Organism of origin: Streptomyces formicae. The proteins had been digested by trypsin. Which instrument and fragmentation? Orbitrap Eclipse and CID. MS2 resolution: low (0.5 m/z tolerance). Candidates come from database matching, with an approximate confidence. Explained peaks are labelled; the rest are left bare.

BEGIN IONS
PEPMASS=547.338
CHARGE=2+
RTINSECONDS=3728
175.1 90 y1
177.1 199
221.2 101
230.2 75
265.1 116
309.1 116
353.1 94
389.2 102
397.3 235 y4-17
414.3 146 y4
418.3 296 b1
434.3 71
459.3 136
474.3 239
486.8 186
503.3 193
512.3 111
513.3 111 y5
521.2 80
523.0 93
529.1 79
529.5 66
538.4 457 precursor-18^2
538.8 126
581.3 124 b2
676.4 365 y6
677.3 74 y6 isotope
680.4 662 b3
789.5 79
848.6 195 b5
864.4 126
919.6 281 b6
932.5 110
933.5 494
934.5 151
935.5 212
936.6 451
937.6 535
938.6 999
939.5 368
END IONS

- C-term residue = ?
  Arginine [R].

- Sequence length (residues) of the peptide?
  Residue count: 7.

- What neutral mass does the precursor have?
  First m/z − 1.00728, then × 2: 1092.661 Da.

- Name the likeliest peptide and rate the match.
  (+304.21)-LYVPAAR - 99%

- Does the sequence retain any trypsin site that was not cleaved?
  It has none.